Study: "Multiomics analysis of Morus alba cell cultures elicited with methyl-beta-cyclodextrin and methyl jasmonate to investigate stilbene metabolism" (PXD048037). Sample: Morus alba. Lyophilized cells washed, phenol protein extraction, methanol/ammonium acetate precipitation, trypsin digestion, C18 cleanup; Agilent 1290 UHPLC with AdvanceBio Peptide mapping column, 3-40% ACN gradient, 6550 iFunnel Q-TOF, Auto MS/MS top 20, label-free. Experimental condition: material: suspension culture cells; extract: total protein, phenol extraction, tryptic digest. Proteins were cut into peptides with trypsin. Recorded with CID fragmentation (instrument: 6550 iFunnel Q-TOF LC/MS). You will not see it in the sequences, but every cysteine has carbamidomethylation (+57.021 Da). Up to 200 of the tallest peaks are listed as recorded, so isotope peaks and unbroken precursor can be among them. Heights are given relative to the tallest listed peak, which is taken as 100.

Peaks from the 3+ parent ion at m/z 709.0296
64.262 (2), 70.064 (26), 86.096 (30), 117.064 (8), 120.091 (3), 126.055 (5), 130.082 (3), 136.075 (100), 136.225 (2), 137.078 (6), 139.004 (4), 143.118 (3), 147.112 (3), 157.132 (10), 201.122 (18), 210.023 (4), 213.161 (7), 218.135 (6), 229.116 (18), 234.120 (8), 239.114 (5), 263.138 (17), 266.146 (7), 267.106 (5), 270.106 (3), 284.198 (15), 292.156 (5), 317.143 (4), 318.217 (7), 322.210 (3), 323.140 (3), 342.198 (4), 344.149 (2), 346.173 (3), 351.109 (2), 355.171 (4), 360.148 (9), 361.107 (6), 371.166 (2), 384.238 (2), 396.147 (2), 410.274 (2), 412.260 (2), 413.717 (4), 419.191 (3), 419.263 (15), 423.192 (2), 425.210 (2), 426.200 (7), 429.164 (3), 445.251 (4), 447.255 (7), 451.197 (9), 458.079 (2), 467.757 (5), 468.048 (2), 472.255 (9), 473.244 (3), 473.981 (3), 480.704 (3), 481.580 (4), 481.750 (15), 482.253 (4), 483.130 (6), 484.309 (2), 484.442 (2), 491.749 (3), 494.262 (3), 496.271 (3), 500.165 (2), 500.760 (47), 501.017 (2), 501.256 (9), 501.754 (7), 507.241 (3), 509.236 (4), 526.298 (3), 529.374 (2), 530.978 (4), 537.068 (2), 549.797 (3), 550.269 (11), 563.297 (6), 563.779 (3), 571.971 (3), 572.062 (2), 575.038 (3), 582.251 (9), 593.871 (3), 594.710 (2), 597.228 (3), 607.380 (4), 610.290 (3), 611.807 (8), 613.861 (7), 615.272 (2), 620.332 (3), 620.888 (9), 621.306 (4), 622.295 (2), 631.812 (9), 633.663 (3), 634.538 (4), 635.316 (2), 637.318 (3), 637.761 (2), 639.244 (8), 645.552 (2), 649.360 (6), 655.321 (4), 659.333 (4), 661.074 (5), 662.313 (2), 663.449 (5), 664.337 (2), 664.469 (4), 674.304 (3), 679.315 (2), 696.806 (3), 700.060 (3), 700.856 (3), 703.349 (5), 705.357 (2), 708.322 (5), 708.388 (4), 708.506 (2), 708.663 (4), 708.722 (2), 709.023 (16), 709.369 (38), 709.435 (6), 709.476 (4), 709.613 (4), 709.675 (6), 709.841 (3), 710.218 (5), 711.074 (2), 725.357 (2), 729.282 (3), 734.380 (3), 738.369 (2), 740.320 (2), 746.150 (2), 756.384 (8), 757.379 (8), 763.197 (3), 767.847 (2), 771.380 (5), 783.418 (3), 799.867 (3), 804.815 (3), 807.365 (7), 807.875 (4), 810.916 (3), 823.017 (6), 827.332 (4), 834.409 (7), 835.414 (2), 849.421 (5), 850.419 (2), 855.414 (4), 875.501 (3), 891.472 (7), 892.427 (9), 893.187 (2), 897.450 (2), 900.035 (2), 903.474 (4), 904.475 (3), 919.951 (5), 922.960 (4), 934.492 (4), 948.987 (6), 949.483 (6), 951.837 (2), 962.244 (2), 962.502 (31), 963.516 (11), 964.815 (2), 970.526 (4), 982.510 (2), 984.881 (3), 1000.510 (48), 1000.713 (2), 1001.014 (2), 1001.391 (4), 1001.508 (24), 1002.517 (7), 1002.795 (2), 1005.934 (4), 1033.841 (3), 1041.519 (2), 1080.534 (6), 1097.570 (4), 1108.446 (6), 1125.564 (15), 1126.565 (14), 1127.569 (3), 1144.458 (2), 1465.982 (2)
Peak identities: none made
First choice: no confident match
Precursor neutral mass: 2124.067 Da